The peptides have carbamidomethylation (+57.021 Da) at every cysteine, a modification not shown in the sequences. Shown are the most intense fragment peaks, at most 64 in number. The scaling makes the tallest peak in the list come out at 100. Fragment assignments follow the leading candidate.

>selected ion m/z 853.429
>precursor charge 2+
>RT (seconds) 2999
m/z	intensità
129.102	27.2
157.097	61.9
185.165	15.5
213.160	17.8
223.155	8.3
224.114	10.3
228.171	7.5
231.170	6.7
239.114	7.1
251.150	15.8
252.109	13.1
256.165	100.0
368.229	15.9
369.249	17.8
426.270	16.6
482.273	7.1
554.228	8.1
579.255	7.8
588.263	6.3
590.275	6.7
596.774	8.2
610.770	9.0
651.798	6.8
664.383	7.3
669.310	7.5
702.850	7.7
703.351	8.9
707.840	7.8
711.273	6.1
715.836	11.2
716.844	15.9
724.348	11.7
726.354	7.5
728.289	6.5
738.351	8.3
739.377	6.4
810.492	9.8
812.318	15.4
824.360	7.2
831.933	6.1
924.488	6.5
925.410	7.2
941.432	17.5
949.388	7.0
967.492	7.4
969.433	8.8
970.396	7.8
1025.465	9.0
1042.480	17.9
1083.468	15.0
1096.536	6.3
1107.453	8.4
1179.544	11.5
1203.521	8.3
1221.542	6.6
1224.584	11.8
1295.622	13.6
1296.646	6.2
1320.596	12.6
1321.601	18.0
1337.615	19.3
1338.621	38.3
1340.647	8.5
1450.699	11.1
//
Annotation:
a1: 129.10
b1: 157.10
y2-H2O: 213.16
internal-HL-CO: 223.16
internal-NH-CO: 224.11
a2: 228.17
y2: 231.17
internal-TH: 239.11
internal-HL: 251.15
internal-NH: 252.11
b2: 256.17
y3: 368.23
b3: 369.25
b4: 426.27
y4: 482.27
y10^2+: 590.28
b6: 664.38
y12^2+: 669.31
y13-H2O^2+: 716.84
b13^2+: 738.35
y6: 739.38
y8: 941.43
b9: 967.49
y9-NH3: 1025.47
y9: 1042.48
b10: 1096.54
y10: 1179.54
b11: 1224.58
b12-NH3: 1321.60
y12: 1337.62
b12: 1338.62
y13: 1450.70
Interpretation: [+43.0058]-LVLGTHTSDEQNHLV
Est. probability: 99%
Alternative assignments: none found
Chemical formula: C72H116N22O26
Calculated mass: 1704.8431 Da
Bond coverage: 12 of 14

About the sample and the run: The biological material was derived from Homo sapiens. Sample conditions: clinical group: histologically normal; time: adult; material: monocytes; extract: basic reversed-phase peptide fractionation; method: basic reversed-phase fractionation, LTQ Orbitrap Elite; fraction: 09. Fragmented using HCD.